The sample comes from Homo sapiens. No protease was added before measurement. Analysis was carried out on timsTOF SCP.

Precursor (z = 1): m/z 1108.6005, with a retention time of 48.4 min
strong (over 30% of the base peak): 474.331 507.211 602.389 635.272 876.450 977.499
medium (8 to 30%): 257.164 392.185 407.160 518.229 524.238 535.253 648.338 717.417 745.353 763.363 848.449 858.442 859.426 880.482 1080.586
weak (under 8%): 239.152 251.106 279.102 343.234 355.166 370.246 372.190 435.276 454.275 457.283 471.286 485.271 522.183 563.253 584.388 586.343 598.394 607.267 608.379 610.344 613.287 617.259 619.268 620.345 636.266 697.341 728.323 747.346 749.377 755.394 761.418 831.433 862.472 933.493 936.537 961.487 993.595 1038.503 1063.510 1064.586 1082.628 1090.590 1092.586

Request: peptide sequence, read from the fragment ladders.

The precursor sits at m/z 1108.6005 with charge 1+, so the neutral mass is 1107.593 Da.

y ladder as read from the C-terminus, with water plus a proton (19.018) as the base:
y(n) 474.331: +455.313 = a stretch that the mass alone does not identify
y(n) 602.389: +128.058 = Q
y(n) 717.417: +115.028 = D
y(n) 880.482: +163.065 = Y
Interval from the last y ion to the full peptide (MH+): 228.12 = tentatively D + L/I, or E + V, order unknown

b-ion ladder, read starting at the N-terminus, from a single proton (1.007):
b(n) 392.185: +391.178 = a stretch that the mass alone does not identify
b(n) 507.211: +115.026 = D
b(n) 635.272: +128.061 = Q
b(n) 763.363: +128.091 = K
b(n) 876.450: +113.087 = L/I
b(n) 977.499: +101.049 = T
How far from the last b ion to MH+ minus water? 113.09 = L/I

From these steps alone: [gap 228.12]YDQKLTL. L stands for leucine or isoleucine, which have the same mass.

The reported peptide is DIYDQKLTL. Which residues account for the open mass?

The gap of 228.12 is DI, calculated 228.111.
The peptide's calculated mass is 1107.581 Da.

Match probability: 99%
Peak identities:
int YD-CO: 251.106
int QK: 257.164
int YD: 279.102
int KLT: 343.234
int QKL: 370.246
int DQK: 372.190
b(3): 392.185
int YDQ: 407.160
y(4): 474.331
int DQKL: 485.271
b(4): 507.211
int YDQK: 535.253
y(5): 602.389
a(5): 607.267
b(5)-H2O: 617.259
b(5): 635.272
b(5) 13C: 636.266
y(6): 717.417
b(6)-H2O: 745.353
b(6): 763.363
a(7): 848.449
b(7)-H2O: 858.442
b(7)-NH3: 859.426
y(7)-H2O: 862.472
b(7): 876.450
y(7): 880.482
b(8): 977.499
prec-H2O: 1090.590